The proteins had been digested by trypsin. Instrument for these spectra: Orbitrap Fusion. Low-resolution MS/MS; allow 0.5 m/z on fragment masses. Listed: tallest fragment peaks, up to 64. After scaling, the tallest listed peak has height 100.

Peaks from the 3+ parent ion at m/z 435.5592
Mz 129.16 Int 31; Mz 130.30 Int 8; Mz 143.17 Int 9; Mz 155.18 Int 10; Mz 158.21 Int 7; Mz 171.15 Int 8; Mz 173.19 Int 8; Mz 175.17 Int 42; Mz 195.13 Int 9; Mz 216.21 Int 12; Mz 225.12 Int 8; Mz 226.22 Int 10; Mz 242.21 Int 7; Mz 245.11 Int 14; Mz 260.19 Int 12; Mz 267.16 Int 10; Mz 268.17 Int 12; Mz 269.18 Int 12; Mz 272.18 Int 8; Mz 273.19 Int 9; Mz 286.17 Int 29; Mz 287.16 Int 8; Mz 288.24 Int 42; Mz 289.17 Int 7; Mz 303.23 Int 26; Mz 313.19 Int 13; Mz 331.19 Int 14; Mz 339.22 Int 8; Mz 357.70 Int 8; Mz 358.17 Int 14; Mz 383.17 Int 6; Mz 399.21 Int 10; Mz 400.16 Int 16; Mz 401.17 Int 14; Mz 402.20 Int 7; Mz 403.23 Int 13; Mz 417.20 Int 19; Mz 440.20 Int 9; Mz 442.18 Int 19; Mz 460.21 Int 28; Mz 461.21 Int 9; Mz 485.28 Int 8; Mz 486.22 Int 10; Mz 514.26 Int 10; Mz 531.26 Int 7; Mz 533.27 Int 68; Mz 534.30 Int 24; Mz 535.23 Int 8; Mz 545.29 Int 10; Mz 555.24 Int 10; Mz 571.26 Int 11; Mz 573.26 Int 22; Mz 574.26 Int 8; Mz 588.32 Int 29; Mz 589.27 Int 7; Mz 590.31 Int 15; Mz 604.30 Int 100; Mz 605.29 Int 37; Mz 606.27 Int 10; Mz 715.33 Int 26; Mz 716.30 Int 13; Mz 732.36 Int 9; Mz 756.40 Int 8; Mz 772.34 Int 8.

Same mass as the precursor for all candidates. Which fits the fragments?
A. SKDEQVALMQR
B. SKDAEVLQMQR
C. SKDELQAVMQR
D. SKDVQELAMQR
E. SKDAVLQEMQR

C. Counting the matched b and y ions gives 7 for A, 7 for B, 13 for C, 6 for D and 6 for E.

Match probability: 99%
Annotation: 175.17 = y1, 216.21 = b2, 267.16 = y4++, 286.17 = y2-NH3, 303.23 = y2, 313.19 = b3-H2O, 331.19 = b3, 357.70 = y6-H2O++, 417.20 = y3-NH3, 442.18 = b4-H2O, 460.21 = b4, 461.21 = b4 13C, 533.27 = y4, 534.30 = y4 13C, 545.29 = y9++, 555.24 = b5-H2O, 573.26 = b5, 574.26 = b5 13C, 604.30 = y5, 605.29 = y5 13C, 732.36 = y6, 772.34 = b7